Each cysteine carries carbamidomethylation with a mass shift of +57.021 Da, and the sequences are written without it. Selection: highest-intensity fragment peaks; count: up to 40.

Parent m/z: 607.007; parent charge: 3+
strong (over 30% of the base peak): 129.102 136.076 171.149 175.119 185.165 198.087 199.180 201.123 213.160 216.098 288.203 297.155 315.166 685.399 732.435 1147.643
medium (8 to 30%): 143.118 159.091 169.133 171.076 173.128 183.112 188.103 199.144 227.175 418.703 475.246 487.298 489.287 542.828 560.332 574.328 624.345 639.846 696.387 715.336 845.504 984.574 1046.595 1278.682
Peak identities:
y1 +R 175.119
y7 732.435
y10 +SNI 1046.595
y11 +T 1147.643
y11²⁺ 574.328
y12 +M 1278.682
y12²⁺ 639.846
y13²⁺ +I 696.387
b2 +NT 216.098
b3 +V 315.166
b2-H2O 198.087
b3-H2O 297.155
a2 188.103
int TV-CO 173.128
int TV-H2O 183.112
int VI-CO 185.165
int II-CO 199.180
int TV 201.123
int VI 213.160
int II 227.175
Peptide: NTVIIMTSNIGASTIKR
Probability: 99%
Also possible: n/a
Formula: C77H139N23O25S
Calculated monoisotopic mass: 1818.0033 Da
Matched intensity: 57%
Bond coverage: 8 of 16
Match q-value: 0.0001
Order not shown by the fragments: N1-T2, S8-I10, G11-K16

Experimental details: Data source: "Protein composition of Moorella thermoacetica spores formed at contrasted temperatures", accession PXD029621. This sample is of Moorella thermoacetica ATCC 39073 origin. Recorded for this sample: strain: ATCC 39073; material: spores; treatment: sporulation at 55 °C; medium: meat liver agar; extract: total spore protein extract. The protease used was trypsin. MS2 spectra: HCD, acquired on Exactive Plus.